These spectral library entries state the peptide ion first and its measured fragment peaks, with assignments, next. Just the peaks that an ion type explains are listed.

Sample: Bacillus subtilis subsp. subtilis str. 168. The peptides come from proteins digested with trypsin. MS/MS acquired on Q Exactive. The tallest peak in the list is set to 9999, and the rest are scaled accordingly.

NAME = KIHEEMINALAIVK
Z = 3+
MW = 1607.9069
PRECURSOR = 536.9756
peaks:
m/z: 102.056; rel_int: 2027; label: imm. E
m/z: 104.053; rel_int: 3432; label: imm. M
m/z: 110.072; rel_int: 5678; label: imm. H
m/z: 129.102; rel_int: 9999; label: y1-H2O
m/z: 130.087; rel_int: 2788; label: y1-NH3
m/z: 147.113; rel_int: 5410; label: y1
m/z: 246.181; rel_int: 3252; label: y2
m/z: 299.172; rel_int: 1672; label: int. INA
m/z: 370.209; rel_int: 3745; label: int. NALA
m/z: 430.301; rel_int: 3208; label: y4
m/z: 543.385; rel_int: 2881; label: y5
m/z: 614.422; rel_int: 1720; label: y6
m/z: 637.328; rel_int: 1261; label: b5
m/z: 728.465; rel_int: 4755; label: y7
m/z: 768.366; rel_int: 3423; label: b6
END
Confidence: 99%

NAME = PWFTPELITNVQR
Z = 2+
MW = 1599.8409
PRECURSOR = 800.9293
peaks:
m/z: 120.081; rel_int: 1313; label: imm. F
m/z: 159.092; rel_int: 1485; label: imm. W
m/z: 175.119; rel_int: 1030; label: y1
m/z: 227.103; rel_int: 398; label: int. PE
m/z: 249.125; rel_int: 469; label: int. FT
m/z: 256.145; rel_int: 5331; label: a2
m/z: 284.140; rel_int: 9999; label: b2
m/z: 306.159; rel_int: 277; label: int. WF-CO
m/z: 334.156; rel_int: 327; label: int. WF
m/z: 417.189; rel_int: 253; label: int. WFT-H2O
m/z: 431.209; rel_int: 2428; label: b3
m/z: 435.202; rel_int: 317; label: int. WFT
m/z: 514.242; rel_int: 456; label: b4-H2O
m/z: 532.255; rel_int: 831; label: b4
m/z: 535.298; rel_int: 344; label: y9++
m/z: 617.334; rel_int: 375; label: y5
m/z: 730.418; rel_int: 547; label: y6
m/z: 843.499; rel_int: 564; label: y7
m/z: 1069.601; rel_int: 9272; label: y9
m/z: 1170.656; rel_int: 2805; label: y10
m/z: 1317.720; rel_int: 2231; label: y11
m/z: 1503.792; rel_int: 284; label: y12
END
Confidence: 99%

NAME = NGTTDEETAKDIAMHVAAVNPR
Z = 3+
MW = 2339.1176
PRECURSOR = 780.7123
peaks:
m/z: 102.056; rel_int: 1143; label: imm. E
m/z: 110.072; rel_int: 7924; label: imm. H
m/z: 144.077; rel_int: 963; label: a2
m/z: 172.072; rel_int: 2610; label: b2
m/z: 255.111; rel_int: 1280; label: b3-H2O
m/z: 255.147; rel_int: 964; label: y2-NH3
m/z: 256.093; rel_int: 798; label: b3-NH3
m/z: 272.173; rel_int: 1265; label: y2
m/z: 356.157; rel_int: 802; label: b4-H2O
m/z: 386.214; rel_int: 812; label: y3
m/z: 556.322; rel_int: 2208; label: y5
m/z: 627.359; rel_int: 9999; label: y6
m/z: 726.426; rel_int: 6249; label: y7
m/z: 797.430; rel_int: 1310; label: y15++
m/z: 863.486; rel_int: 7558; label: y8
m/z: 926.468; rel_int: 1151; label: y17++
m/z: 994.529; rel_int: 2335; label: y9
m/z: 1034.502; rel_int: 1282; label: y19++
m/z: 1065.556; rel_int: 1929; label: y10
m/z: 1293.675; rel_int: 1636; label: y12
m/z: 1722.893; rel_int: 1184; label: y16
m/z: 1966.963; rel_int: 1765; label: y18
m/z: 2340.135; rel_int: 1205; label: parent
END
Confidence: 99%